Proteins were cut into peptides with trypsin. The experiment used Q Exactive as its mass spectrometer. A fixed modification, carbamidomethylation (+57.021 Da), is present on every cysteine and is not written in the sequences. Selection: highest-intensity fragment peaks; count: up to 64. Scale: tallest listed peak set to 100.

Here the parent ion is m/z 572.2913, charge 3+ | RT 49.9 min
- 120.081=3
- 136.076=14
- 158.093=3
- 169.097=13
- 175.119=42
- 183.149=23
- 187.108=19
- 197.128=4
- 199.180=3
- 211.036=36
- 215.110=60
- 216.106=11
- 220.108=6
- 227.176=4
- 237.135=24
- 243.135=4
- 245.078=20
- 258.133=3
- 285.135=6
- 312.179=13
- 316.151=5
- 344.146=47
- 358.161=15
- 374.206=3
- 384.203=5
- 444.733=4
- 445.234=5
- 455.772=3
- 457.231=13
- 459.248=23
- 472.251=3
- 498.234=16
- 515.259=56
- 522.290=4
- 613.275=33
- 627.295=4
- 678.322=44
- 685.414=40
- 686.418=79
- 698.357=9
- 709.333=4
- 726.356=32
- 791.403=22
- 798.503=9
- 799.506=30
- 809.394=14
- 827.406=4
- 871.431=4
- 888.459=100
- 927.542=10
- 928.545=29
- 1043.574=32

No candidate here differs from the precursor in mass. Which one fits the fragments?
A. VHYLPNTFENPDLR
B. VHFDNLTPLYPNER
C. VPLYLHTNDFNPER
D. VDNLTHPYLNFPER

Answer B: VHFDNLTPLYPNER.

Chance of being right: 0.99
Fragment assignments:
  175.119 y1+
  515.259 y4+
  258.133 y4++
  678.322 y5+
  791.403 y6+
  888.459 y7+
  444.733 y7++
  237.135 b2+
  384.203 b3+
  613.275 b5+
  726.356 b6+
  827.406 b7+
  158.093 y1-NH3+
  498.234 y4-NH3+
  871.431 y7-NH3+
  709.333 b6-NH3+
  809.394 b7-H2O+
  285.135 internal-HF
  374.206 internal-PLY
  120.081 immonium F
  136.076 immonium Y
Probable co-eluting peptide: VDEIILFHR (2+, m/z 571.32): y2+ 312.179, b3+ 344.146, b4+ 457.231, y3+ 459.248, y5+ 685.414, y6+ 798.503, y7+ 927.542